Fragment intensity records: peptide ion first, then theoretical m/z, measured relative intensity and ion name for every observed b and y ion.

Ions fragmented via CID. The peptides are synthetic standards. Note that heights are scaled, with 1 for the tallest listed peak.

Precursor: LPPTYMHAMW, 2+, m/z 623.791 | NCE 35
MZ 205.097; rel_int 0.056; label y1 | MZ 211.144; rel_int 0.093; label b2 | MZ 308.197; rel_int 0.006; label b3 | MZ 336.138; rel_int 0.043; label y2 |
MZ 407.175; rel_int 0.014; label y3 | MZ 409.245; rel_int 0.015; label b4 | MZ 419.672; rel_int 0.003; label y6++ | MZ 420.707; rel_int 0.004; label b7++ |
MZ 456.226; rel_int 0.064; label b8++ | MZ 470.196; rel_int 0.001; label y7++ | MZ 518.723; rel_int 0.273; label y8++ | MZ 521.746; rel_int 0.233; label b9++ |
MZ 544.234; rel_int 0.061; label y4 | MZ 567.249; rel_int 0.984; label y9++ | MZ 572.308; rel_int 0.046; label b5 | MZ 675.274; rel_int 0.060; label y5 |
MZ 703.348; rel_int 0.044; label b6 | MZ 838.337; rel_int 0.041; label y6 | MZ 840.407; rel_int 0.059; label b7 | MZ 911.444; rel_int 0.085; label b8 |
MZ 939.385; rel_int 0.030; label y7 | MZ 1036.438; rel_int 1.000; label y8 | MZ 1042.485; rel_int 0.215; label b9 | MZ 1133.491; rel_int 0.014; label y9

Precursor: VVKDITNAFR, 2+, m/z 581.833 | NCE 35
MZ 175.119; rel_int 0.016; label y1 | MZ 199.144; rel_int 0.022; label b2 | MZ 278.179; rel_int 0.009; label b5++ | MZ 322.187; rel_int 0.028; label y2 |
MZ 327.239; rel_int 0.018; label b3 | MZ 361.203; rel_int 0.001; label y6++ | MZ 393.224; rel_int 0.023; label y3 | MZ 421.243; rel_int 0.003; label b8++ |
MZ 442.266; rel_int 0.087; label b4 | MZ 482.764; rel_int 1.000; label y8++ | MZ 507.267; rel_int 0.055; label y4 | MZ 532.298; rel_int 0.148; label y9++ |
MZ 555.350; rel_int 0.074; label b5 | MZ 608.315; rel_int 0.183; label y5 | MZ 656.398; rel_int 0.016; label b6 | MZ 721.399; rel_int 0.169; label y6 |
MZ 770.441; rel_int 0.014; label b7 | MZ 836.426; rel_int 0.419; label y7 | MZ 841.478; rel_int 0.010; label b8 | MZ 964.521; rel_int 0.152; label y8 |
MZ 988.546; rel_int 0.017; label b9 | MZ 1063.589; rel_int 0.002; label y9

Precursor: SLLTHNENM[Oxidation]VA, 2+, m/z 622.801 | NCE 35
MZ 189.123; rel_int 0.022; label y2 | MZ 201.123; rel_int 0.011; label b2 | MZ 314.207; rel_int 0.008; label b3 | MZ 333.682; rel_int 0.001; label b6++ |
MZ 336.159; rel_int 0.020; label y3 | MZ 398.203; rel_int 0.002; label b7++ | MZ 415.255; rel_int 0.007; label b4 | MZ 450.202; rel_int 0.030; label y4 |
MZ 455.225; rel_int 0.009; label b8++ | MZ 466.201; rel_int 0.001; label y8++ | MZ 522.743; rel_int 0.057; label y9++ | MZ 528.743; rel_int 0.668; label b9++ |
MZ 552.314; rel_int 0.030; label b5 | MZ 578.277; rel_int 1.000; label b10++ | MZ 666.357; rel_int 0.010; label b6 | MZ 693.287; rel_int 0.010; label y6 |
MZ 795.400; rel_int 0.054; label b7 | MZ 830.346; rel_int 0.014; label y7 | MZ 909.442; rel_int 0.045; label b8 | MZ 931.394; rel_int 0.032; label y8 |
MZ 1044.478; rel_int 0.025; label y9 | MZ 1056.478; rel_int 0.168; label b9 | MZ 1155.546; rel_int 0.001; label b10

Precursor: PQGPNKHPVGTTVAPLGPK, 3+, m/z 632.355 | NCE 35
MZ 226.119; rel_int 0.094; label b2 | MZ 244.166; rel_int 0.019; label y2 | MZ 256.166; rel_int 0.003; label y5++ | MZ 283.140; rel_int 0.034; label b3 |
MZ 291.684; rel_int 0.001; label y6++ | MZ 301.187; rel_int 0.029; label y3 | MZ 341.218; rel_int 0.008; label y7++ | MZ 380.193; rel_int 0.039; label b4 |
MZ 380.198; rel_int 0.039; label b7++ | MZ 391.742; rel_int 0.006; label y8++ | MZ 414.271; rel_int 0.016; label y4 | MZ 428.725; rel_int 0.082; label b8++ |
MZ 442.266; rel_int 0.014; label y9++ | MZ 478.259; rel_int 0.365; label b9++ | MZ 494.236; rel_int 0.039; label b5 | MZ 506.770; rel_int 0.127; label b10++ |
MZ 511.324; rel_int 0.146; label y5 | MZ 520.311; rel_int 0.019; label y11++ | MZ 557.294; rel_int 0.096; label b11++ | MZ 568.837; rel_int 0.822; label y12++ |
MZ 582.361; rel_int 0.187; label y6 | MZ 607.817; rel_int 0.148; label b12++ | MZ 622.331; rel_int 0.127; label b6 | MZ 657.352; rel_int 0.064; label b13++ |
MZ 681.429; rel_int 0.219; label y7 | MZ 692.870; rel_int 0.117; label b14++ | MZ 741.397; rel_int 0.590; label b15++ | MZ 758.436; rel_int 0.021; label y15++ |
MZ 759.390; rel_int 0.230; label b7 | MZ 782.477; rel_int 0.184; label y8 | MZ 797.939; rel_int 0.058; label b16++ | MZ 826.449; rel_int 0.233; label b17++ |
MZ 835.473; rel_int 1.000; label y17++ | MZ 856.442; rel_int 0.012; label b8 | MZ 874.976; rel_int 0.022; label b18++ | MZ 883.525; rel_int 0.128; label y9 |
MZ 899.502; rel_int 0.030; label y18++ | MZ 940.546; rel_int 0.675; label y10 | MZ 955.511; rel_int 0.016; label b9 | MZ 1012.532; rel_int 0.013; label b10 |
MZ 1039.615; rel_int 0.065; label y11 | MZ 1113.580; rel_int 0.002; label b11 | MZ 1136.667; rel_int 0.128; label y12 | MZ 1273.726; rel_int 0.023; label y13 |
MZ 1313.696; rel_int 0.001; label b13 | MZ 1384.733; rel_int 0.003; label b14 | MZ 1481.786; rel_int 0.001; label b15

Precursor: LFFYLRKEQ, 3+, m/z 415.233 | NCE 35
MZ 147.076; rel_int 0.003; label y1 | MZ 261.160; rel_int 0.090; label b2 | MZ 276.119; rel_int 0.001; label y2 | MZ 280.661; rel_int 0.001; label y4++ |
MZ 337.203; rel_int 0.004; label y5++ | MZ 404.214; rel_int 0.001; label y3 | MZ 408.228; rel_int 0.001; label b3 | MZ 418.735; rel_int 0.001; label y6++ |
MZ 420.742; rel_int 0.001; label b6++ | MZ 484.789; rel_int 0.001; label b7++ | MZ 492.269; rel_int 1.000; label y7++ | MZ 549.311; rel_int 0.007; label b8++ |
MZ 560.315; rel_int 0.001; label y4 | MZ 565.803; rel_int 0.193; label y8++ | MZ 571.292; rel_int 0.003; label b4 | MZ 673.399; rel_int 0.001; label y5 |
MZ 684.376; rel_int 0.001; label b5 | MZ 836.462; rel_int 0.001; label y6 | MZ 840.477; rel_int 0.001; label b6

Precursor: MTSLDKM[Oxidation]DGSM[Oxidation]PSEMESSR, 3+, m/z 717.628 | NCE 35
MZ 233.095; rel_int 0.036; label b2 | MZ 262.151; rel_int 0.014; label y2 | MZ 305.137; rel_int 0.005; label y5++ | MZ 320.127; rel_int 0.017; label b3 |
MZ 349.183; rel_int 0.039; label y3 | MZ 369.658; rel_int 0.013; label y6++ | MZ 412.188; rel_int 0.004; label b7++ | MZ 413.174; rel_int 0.011; label y7++ |
MZ 433.212; rel_int 0.017; label b4 | MZ 461.700; rel_int 0.563; label y8++ | MZ 478.226; rel_int 0.068; label y4 | MZ 498.212; rel_int 0.010; label b9++ |
MZ 535.218; rel_int 0.163; label y9++ | MZ 548.238; rel_int 0.042; label b5 | MZ 578.734; rel_int 0.043; label y10++ | MZ 607.245; rel_int 0.078; label y11++ |
MZ 609.266; rel_int 0.121; label y5 | MZ 615.246; rel_int 0.357; label b11++ | MZ 664.758; rel_int 0.080; label y12++ | MZ 676.333; rel_int 0.085; label b6 |
MZ 707.288; rel_int 0.091; label b13++ | MZ 738.276; rel_int 0.133; label y13++ | MZ 738.309; rel_int 0.133; label y6 | MZ 771.810; rel_int 0.063; label b14++ |
MZ 802.323; rel_int 0.114; label y14++ | MZ 823.369; rel_int 0.039; label b7 | MZ 825.341; rel_int 0.102; label y7 | MZ 837.330; rel_int 0.080; label b15++ |
MZ 859.837; rel_int 0.132; label y15++ | MZ 901.851; rel_int 0.045; label b16++ | MZ 916.379; rel_int 0.100; label y16++ | MZ 922.393; rel_int 1.000; label y8 |
MZ 938.396; rel_int 0.064; label b8 | MZ 945.367; rel_int 0.024; label b17++ | MZ 959.895; rel_int 0.702; label y17++ | MZ 988.883; rel_int 0.021; label b18++ |
MZ 995.417; rel_int 0.056; label b9 | MZ 1010.419; rel_int 0.150; label y18++ | MZ 1069.429; rel_int 0.048; label y9 | MZ 1082.449; rel_int 0.065; label b10 |
MZ 1156.461; rel_int 0.003; label y10 | MZ 1213.482; rel_int 0.012; label y11 | MZ 1229.485; rel_int 0.161; label b11 | MZ 1328.509; rel_int 0.001; label y12 |
MZ 1413.569; rel_int 0.001; label b13 | MZ 1673.653; rel_int 0.001; label b15

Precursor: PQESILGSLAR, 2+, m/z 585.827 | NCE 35
MZ 175.119; rel_int 0.016; label y1 | MZ 226.119; rel_int 0.365; label b2 | MZ 246.156; rel_int 0.039; label y2 | MZ 252.150; rel_int 0.002; label y5++ |
MZ 355.161; rel_int 0.400; label b3 | MZ 359.240; rel_int 0.051; label y3 | MZ 365.235; rel_int 0.002; label y7++ | MZ 442.193; rel_int 0.104; label b4 |
MZ 446.272; rel_int 0.115; label y4 | MZ 503.294; rel_int 0.776; label y5 | MZ 537.301; rel_int 0.215; label y10++ | MZ 555.277; rel_int 0.131; label b5 |
MZ 616.378; rel_int 0.738; label y6 | MZ 668.361; rel_int 0.209; label b6 | MZ 725.383; rel_int 0.026; label b7 | MZ 729.462; rel_int 0.184; label y7 |
MZ 812.415; rel_int 0.012; label b8 | MZ 816.494; rel_int 0.482; label y8 | MZ 925.499; rel_int 0.015; label b9 | MZ 945.536; rel_int 1.000; label y9 |
MZ 996.536; rel_int 0.022; label b10 | MZ 1073.595; rel_int 0.077; label y10

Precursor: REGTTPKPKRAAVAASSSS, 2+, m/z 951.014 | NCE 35
MZ 286.151; rel_int 0.238; label b2 | MZ 438.183; rel_int 0.061; label y5 | MZ 444.220; rel_int 0.107; label b4 | MZ 509.220; rel_int 0.192; label y6 |
MZ 545.268; rel_int 0.516; label b5 | MZ 576.336; rel_int 0.297; label b10++ | MZ 611.854; rel_int 0.144; label b11++ | MZ 642.321; rel_int 0.102; label b6 |
MZ 647.373; rel_int 0.246; label b12++ | MZ 679.326; rel_int 0.110; label y8 | MZ 729.407; rel_int 0.064; label y15++ | MZ 750.363; rel_int 0.098; label y9 |
MZ 767.944; rel_int 0.185; label b15++ | MZ 770.416; rel_int 0.726; label b7 | MZ 779.931; rel_int 0.293; label y16++ | MZ 854.976; rel_int 0.615; label b17++ |
MZ 867.468; rel_int 0.686; label b8 | MZ 872.963; rel_int 0.387; label y18++ | MZ 898.492; rel_int 0.681; label b18++ | MZ 906.464; rel_int 1.000; label y10 |
MZ 995.563; rel_int 0.359; label b9 | MZ 1034.559; rel_int 0.101; label y11 | MZ 1131.612; rel_int 0.803; label y12 | MZ 1151.664; rel_int 0.102; label b10 |
MZ 1293.739; rel_int 0.056; label b12 | MZ 1356.759; rel_int 0.825; label y14 | MZ 1457.807; rel_int 0.301; label y15 | MZ 1615.876; rel_int 0.911; label y17 |
MZ 1744.919; rel_int 0.295; label y18

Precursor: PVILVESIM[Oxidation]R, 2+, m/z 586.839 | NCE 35
MZ 175.119; rel_int 0.021; label y1 | MZ 197.128; rel_int 0.280; label b2 | MZ 310.213; rel_int 0.417; label b3 | MZ 322.154; rel_int 0.082; label y2 |
MZ 326.160; rel_int 0.017; label y5++ | MZ 375.694; rel_int 0.004; label y6++ | MZ 423.297; rel_int 0.461; label b4 | MZ 432.236; rel_int 0.004; label y7++ |
MZ 435.238; rel_int 0.090; label y3 | MZ 488.778; rel_int 0.054; label y8++ | MZ 522.270; rel_int 0.752; label y4 | MZ 522.365; rel_int 0.752; label b5 |
MZ 538.313; rel_int 0.015; label y9++ | MZ 651.313; rel_int 1.000; label y5 | MZ 651.408; rel_int 1.000; label b6 | MZ 738.440; rel_int 0.058; label b7 |
MZ 750.381; rel_int 0.829; label y6 | MZ 851.524; rel_int 0.021; label b8 | MZ 863.466; rel_int 0.662; label y7 | MZ 976.550; rel_int 0.733; label y8 |
MZ 998.559; rel_int 0.055; label b9 | MZ 1075.618; rel_int 0.031; label y9

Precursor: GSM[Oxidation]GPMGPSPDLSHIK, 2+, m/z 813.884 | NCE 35
MZ 292.096; rel_int 0.016; label b3 | MZ 349.118; rel_int 0.033; label b4 | MZ 397.256; rel_int 0.112; label y3 | MZ 448.745; rel_int 0.039; label y8++ |
MZ 484.288; rel_int 0.158; label y4 | MZ 497.272; rel_int 0.026; label y9++ | MZ 525.783; rel_int 0.013; label y10++ | MZ 577.211; rel_int 0.160; label b6 |
MZ 591.303; rel_int 0.046; label y11++ | MZ 597.372; rel_int 0.481; label y5 | MZ 634.232; rel_int 0.076; label b7 | MZ 639.829; rel_int 0.141; label y12++ |
MZ 668.340; rel_int 0.552; label y13++ | MZ 712.399; rel_int 0.064; label y6 | MZ 731.285; rel_int 0.068; label b8 | MZ 740.832; rel_int 0.254; label b15++ |
MZ 741.858; rel_int 0.578; label y14++ | MZ 785.374; rel_int 0.172; label y15++ | MZ 809.452; rel_int 0.065; label y7 | MZ 896.484; rel_int 0.049; label y8 |
MZ 993.536; rel_int 1.000; label y9 | MZ 1030.397; rel_int 0.289; label b11 | MZ 1050.558; rel_int 0.956; label y10 | MZ 1143.481; rel_int 0.095; label b12 |
MZ 1181.598; rel_int 0.039; label y11 | MZ 1230.513; rel_int 0.031; label b13 | MZ 1278.651; rel_int 0.152; label y12 | MZ 1335.673; rel_int 0.162; label y13 |
MZ 1367.572; rel_int 0.079; label b14 | MZ 1480.656; rel_int 0.041; label b15 | MZ 1482.708; rel_int 0.024; label y14

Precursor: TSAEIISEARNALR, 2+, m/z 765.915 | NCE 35
MZ 260.124; rel_int 0.047; label b3 | MZ 288.203; rel_int 0.096; label y2 | MZ 359.240; rel_int 0.077; label y3 | MZ 389.167; rel_int 0.294; label b4 |
MZ 415.236; rel_int 0.059; label y7++ | MZ 458.752; rel_int 0.140; label y8++ | MZ 473.283; rel_int 0.333; label y4 | MZ 502.251; rel_int 0.287; label b5 |
MZ 515.294; rel_int 0.175; label y9++ | MZ 571.836; rel_int 0.993; label y10++ | MZ 586.799; rel_int 0.064; label b11++ | MZ 615.335; rel_int 0.122; label b6 |
MZ 622.318; rel_int 0.103; label b12++ | MZ 629.384; rel_int 0.097; label y5 | MZ 636.357; rel_int 0.170; label y11++ | MZ 671.875; rel_int 0.274; label y12++ |
MZ 678.859; rel_int 0.014; label b13++ | MZ 700.421; rel_int 0.798; label y6 | MZ 702.367; rel_int 0.233; label b7 | MZ 715.392; rel_int 0.170; label y13++ |
MZ 829.464; rel_int 0.097; label y7 | MZ 831.409; rel_int 0.027; label b8 | MZ 902.447; rel_int 0.070; label b9 | MZ 916.496; rel_int 0.173; label y8 |
MZ 1029.580; rel_int 0.126; label y9 | MZ 1058.548; rel_int 0.212; label b10 | MZ 1142.664; rel_int 0.061; label y10 | MZ 1172.591; rel_int 0.106; label b11 |
MZ 1243.628; rel_int 0.178; label b12 | MZ 1271.707; rel_int 0.027; label y11 | MZ 1342.744; rel_int 0.012; label y12 | MZ 1356.712; rel_int 1.000; label b13

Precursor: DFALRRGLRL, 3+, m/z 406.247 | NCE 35
MZ 132.102; rel_int 0.054; label y1 | MZ 201.147; rel_int 0.132; label y3++ | MZ 229.658; rel_int 0.004; label y4++ | MZ 263.103; rel_int 0.469; label b2 |
MZ 288.203; rel_int 0.068; label y2 | MZ 302.166; rel_int 0.003; label b5++ | MZ 307.708; rel_int 0.350; label y5++ | MZ 334.140; rel_int 0.173; label b3 |
MZ 380.217; rel_int 1.000; label b6++ | MZ 385.759; rel_int 0.910; label y6++ | MZ 442.301; rel_int 0.133; label y7++ | MZ 447.224; rel_int 0.030; label b4 |
MZ 458.309; rel_int 0.646; label y4 | MZ 465.269; rel_int 0.152; label b8++ | MZ 477.820; rel_int 0.324; label y8++ | MZ 543.320; rel_int 0.764; label b9++ |
MZ 551.354; rel_int 0.019; label y9++ | MZ 603.325; rel_int 0.077; label b5 | MZ 614.410; rel_int 0.015; label y5 | MZ 816.448; rel_int 0.012; label b7 |
MZ 929.532; rel_int 0.007; label b8

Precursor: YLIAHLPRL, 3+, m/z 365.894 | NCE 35
MZ 132.102; rel_int 0.001; label y1 | MZ 193.132; rel_int 0.002; label y3++ | MZ 277.155; rel_int 0.119; label b2 | MZ 288.203; rel_int 0.002; label y2 |
MZ 299.671; rel_int 0.029; label b5++ | MZ 318.203; rel_int 0.111; label y5++ | MZ 353.722; rel_int 0.071; label y6++ | MZ 356.213; rel_int 0.029; label b6++ |
MZ 385.256; rel_int 0.099; label y3 | MZ 390.239; rel_int 0.004; label b3 | MZ 404.739; rel_int 0.001; label b7++ | MZ 410.264; rel_int 1.000; label y7++ |
MZ 461.276; rel_int 0.002; label b4 | MZ 466.806; rel_int 0.191; label y8++ | MZ 498.340; rel_int 0.035; label y4 | MZ 598.335; rel_int 0.027; label b5 |
MZ 635.399; rel_int 0.008; label y5 | MZ 706.436; rel_int 0.004; label y6 | MZ 711.419; rel_int 0.001; label b6

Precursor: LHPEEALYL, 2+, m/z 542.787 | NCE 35
MZ 239.126; rel_int 0.001; label b4++ | MZ 251.150; rel_int 0.014; label b2 | MZ 295.165; rel_int 0.299; label y2 | MZ 339.166; rel_int 0.001; label b6++ |
MZ 348.203; rel_int 0.003; label b3 | MZ 395.708; rel_int 0.033; label b7++ | MZ 408.249; rel_int 0.020; label y3 | MZ 477.240; rel_int 1.000; label b8++ |
MZ 477.246; rel_int 1.000; label b4 | MZ 479.286; rel_int 0.012; label y4 | MZ 486.245; rel_int 0.006; label y8++ | MZ 606.288; rel_int 0.020; label b5 |
MZ 608.329; rel_int 0.004; label y5 | MZ 677.325; rel_int 0.045; label b6 | MZ 737.372; rel_int 0.001; label y6 | MZ 790.409; rel_int 0.536; label b7 |
MZ 834.424; rel_int 0.022; label y7 | MZ 953.473; rel_int 0.263; label b8 | MZ 971.483; rel_int 0.002; label y8